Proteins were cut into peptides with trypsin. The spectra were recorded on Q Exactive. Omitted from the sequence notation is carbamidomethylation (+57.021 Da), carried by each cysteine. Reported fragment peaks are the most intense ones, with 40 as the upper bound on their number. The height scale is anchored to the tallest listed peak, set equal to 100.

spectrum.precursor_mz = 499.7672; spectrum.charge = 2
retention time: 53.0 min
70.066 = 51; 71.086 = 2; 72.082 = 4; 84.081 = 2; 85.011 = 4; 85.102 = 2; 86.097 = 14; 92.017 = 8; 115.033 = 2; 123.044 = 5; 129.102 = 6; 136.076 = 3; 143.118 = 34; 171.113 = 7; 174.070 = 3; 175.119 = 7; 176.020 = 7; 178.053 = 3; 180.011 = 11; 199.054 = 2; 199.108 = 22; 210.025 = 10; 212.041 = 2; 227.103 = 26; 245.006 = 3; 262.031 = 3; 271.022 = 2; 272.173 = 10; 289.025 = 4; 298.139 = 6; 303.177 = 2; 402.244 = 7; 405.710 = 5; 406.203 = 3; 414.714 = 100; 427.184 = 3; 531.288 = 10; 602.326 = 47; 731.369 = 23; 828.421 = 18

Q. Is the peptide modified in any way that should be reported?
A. No.

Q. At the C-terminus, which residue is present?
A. That is arginine (R).

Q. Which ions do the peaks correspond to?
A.
mz,ion
70.07,immonium P
72.08,immonium V
86.10,immonium L/I
143.12,a2
171.11,b2
175.12,y1
199.11,int. PE-CO
227.10,int. PE
298.14,int. PEA
303.18,y2
402.24,y3
405.71,y7-H2O++
406.20,y7-NH3++
414.71,y7++
427.18,int. PEAE
531.29,y4
602.33,y5
731.37,y6
828.42,y7

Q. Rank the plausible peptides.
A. GLPEAEVQR 0.99